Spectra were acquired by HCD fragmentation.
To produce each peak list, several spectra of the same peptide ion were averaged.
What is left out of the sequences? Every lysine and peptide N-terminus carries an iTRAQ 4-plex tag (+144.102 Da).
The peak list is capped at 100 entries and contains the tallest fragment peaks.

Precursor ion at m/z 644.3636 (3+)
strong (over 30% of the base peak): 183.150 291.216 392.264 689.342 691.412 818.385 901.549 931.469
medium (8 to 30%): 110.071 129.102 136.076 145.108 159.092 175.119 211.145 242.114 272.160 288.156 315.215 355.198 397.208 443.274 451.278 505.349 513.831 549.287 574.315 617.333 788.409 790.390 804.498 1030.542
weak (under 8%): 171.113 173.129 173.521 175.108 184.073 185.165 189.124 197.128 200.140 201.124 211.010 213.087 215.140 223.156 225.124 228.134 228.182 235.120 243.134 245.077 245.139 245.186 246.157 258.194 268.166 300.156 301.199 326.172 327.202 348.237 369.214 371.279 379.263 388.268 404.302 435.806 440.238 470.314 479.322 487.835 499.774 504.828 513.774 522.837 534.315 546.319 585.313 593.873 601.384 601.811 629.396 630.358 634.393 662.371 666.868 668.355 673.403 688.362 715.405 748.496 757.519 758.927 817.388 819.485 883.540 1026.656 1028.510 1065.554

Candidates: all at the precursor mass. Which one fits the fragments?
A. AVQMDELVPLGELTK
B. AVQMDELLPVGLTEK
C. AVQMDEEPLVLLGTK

A (AVQMDELVPLGELTK). Matches (b and y ions) = 15 for A, 9 for B and 7 for C.

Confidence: firm
Peaks accounted for: 145.108 whole tag; 171.113 internal-LG; 183.150 internal-PL-CO; 197.128 internal-VP; 200.140 internal-VQ-CO; 211.145 internal-PL; 215.140 internal-LT; 225.124 internal-EL-H2O; 228.134 internal-VQ; 243.134 internal-EL; 245.077 internal-DE; 268.166 internal-PLG; 291.216 y1; 300.156 internal-LGE; 315.215 b2; 392.264 y2; 397.208 internal-PLGE; 443.274 b3; 451.278 y7²⁺; 505.349 y3; 546.319 a4; 574.315 b4; 634.393 y4; 673.403 y5-H2O; 689.342 b5; 691.412 y5; 790.390 a6; 804.498 y6; 818.385 b6; 883.540 y7-H2O; 901.549 y7; 931.469 b7; 1030.542 b8